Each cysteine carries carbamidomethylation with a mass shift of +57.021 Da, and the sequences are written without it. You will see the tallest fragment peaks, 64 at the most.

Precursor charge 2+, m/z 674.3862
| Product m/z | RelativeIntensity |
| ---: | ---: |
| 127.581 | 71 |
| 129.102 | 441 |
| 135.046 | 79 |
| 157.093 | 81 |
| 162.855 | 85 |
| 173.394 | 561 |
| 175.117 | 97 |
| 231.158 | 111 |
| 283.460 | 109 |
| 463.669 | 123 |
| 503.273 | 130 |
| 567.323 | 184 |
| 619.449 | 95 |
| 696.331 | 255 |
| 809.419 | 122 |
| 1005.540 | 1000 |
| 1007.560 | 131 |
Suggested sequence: LTKPVLGQ[Deamidated]FTSR
Confidence: 85%
Formula: C61H102N16O18 | Calculated monoisotopic mass: 1346.7558 Da | Mass error: +1.5 ppm | Bonds covered: 5 of 11 | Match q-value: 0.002 | Observed mass: 1346.758 Da
Fragment assignments: 1005.540 = y(9), 696.331 = y(6), 567.323 = y(10)^2+, 503.273 = y(9)^2+, 809.419 = y(7), 175.117 = y(1)

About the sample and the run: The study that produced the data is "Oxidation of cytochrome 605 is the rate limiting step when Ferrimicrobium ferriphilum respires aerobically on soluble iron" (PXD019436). Taxon: Ferrimicrobium acidiphilum DSM 19497. The sample: run type: fraction series; strain: DSM 19497; material: cells; fraction: basic reverse phase fraction 11. Enzyme used for proteolysis: trypsin. Mass spectrometer: Orbitrap Fusion. Fragmentation method: HCD.